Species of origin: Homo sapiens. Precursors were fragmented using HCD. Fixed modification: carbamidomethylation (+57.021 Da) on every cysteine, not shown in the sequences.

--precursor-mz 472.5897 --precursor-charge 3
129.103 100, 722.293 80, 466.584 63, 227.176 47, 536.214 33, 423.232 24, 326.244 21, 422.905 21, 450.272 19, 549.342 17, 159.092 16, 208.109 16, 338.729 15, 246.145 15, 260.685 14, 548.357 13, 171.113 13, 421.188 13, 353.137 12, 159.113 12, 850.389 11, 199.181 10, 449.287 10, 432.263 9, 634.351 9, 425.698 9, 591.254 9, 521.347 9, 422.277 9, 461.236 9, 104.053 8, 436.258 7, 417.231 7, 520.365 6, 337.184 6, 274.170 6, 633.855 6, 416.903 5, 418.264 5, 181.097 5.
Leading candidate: QPKIVKWDRDM
Confidence: 99%
Mods: none; Formula: C63H102N18O17S; Monoisotopic mass: 1414.7391 Da; Intensity explained: 49%; Bonds covered: 5 of 10; Protein match: Beta-2-microglobulin (B2M, P61769); Protein positions: 109-119; Taxon: Homo sapiens; Order taken from the database: Q1-V5, R9-D10
Assigned peaks: {"y3": 421.19, "y4": 536.21, "y5": 722.29, "y6": 850.39, "y6(2+)": 425.70, "b10(2+)": 633.86, "y5-NH3(2+)": 353.14, "b2-H2O": 208.11, "b3-NH3": 337.18, "b4-H2O": 449.29, "b4-NH3": 450.27, "b5-H2O": 548.36, "b5-NH3": 549.34, "b6-H2O(2+)": 338.73, "b7-NH3(2+)": 432.26, "parent-H2O(3+)": 466.58, "imm. M": 104.05, "imm. W": 159.09}